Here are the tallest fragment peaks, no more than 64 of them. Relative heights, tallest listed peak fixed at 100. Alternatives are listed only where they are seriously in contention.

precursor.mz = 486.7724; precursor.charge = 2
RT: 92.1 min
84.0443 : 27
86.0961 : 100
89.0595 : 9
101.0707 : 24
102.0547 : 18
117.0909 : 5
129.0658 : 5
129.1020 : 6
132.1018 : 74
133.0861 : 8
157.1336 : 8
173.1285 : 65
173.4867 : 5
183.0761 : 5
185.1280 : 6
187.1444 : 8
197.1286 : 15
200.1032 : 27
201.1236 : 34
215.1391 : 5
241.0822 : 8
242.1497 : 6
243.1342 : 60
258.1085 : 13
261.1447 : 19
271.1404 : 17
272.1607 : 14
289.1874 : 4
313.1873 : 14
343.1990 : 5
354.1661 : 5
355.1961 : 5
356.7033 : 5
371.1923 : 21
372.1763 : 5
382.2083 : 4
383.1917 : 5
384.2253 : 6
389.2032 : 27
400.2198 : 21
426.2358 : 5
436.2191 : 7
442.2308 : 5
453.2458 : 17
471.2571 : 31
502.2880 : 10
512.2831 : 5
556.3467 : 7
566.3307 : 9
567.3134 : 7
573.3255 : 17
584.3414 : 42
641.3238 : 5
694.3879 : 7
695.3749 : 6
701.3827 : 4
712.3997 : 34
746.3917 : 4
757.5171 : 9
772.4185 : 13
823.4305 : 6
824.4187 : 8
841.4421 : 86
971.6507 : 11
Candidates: {"SLAQALQEL": 0.99}
Modified residues: none | Calculated monoisotopic mass: 971.5288 Da | Error: +1.5 ppm | Backbone bonds with an ion: 7 of 8 | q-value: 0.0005 | Protein's organism: Homo sapiens
Peak identities: {"84.0443": "Imm-E-H2O", "86.0961": "Imm-L/I", "101.0707": "Imm-Q", "102.0547": "Imm-E", "132.1018": "y1", "157.1336": "internal LA-CO", "173.1285": "a2", "185.1280": "internal LA", "200.1032": "internal AQ", "201.1236": "b2", "242.1497": "internal LQ", "243.1342": "y2-H2O", "258.1085": "internal QE", "261.1447": "y2", "271.1404": "internal AQA", "272.1607": "b3", "313.1873": "internal LAQ", "371.1923": "y3-H2O", "372.1763": "y3-NH3", "382.2083": "b4-H2O", "383.1917": "b4-NH3", "384.2253": "internal LAQA", "389.2032": "y3", "400.2198": "b4", "442.2308": "internal ALQE", "453.2458": "b5-H2O", "471.2571": "b5", "502.2880": "y4", "556.3467": "a6", "566.3307": "b6-H2O", "567.3134": "b6-NH3", "573.3255": "y5", "584.3414": "b6", "694.3879": "b7-H2O", "695.3749": "b7-NH3", "701.3827": "y6", "712.3997": "b7", "772.4185": "y7", "823.4305": "b8-H2O", "824.4187": "b8-NH3", "841.4421": "b8"}

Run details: Sample origin: Homo sapiens. Conditions of this sample: run type: fraction series; strain: SK-N-MC expressing HLA-A*02:01; material: cells; health: Ewing sarcoma; treatment: untreated; extract: HLA class I peptides (bb7.2 immunoprecipitation); fraction: 2. The samples were not digested with a protease. The peptides were measured on Orbitrap Fusion.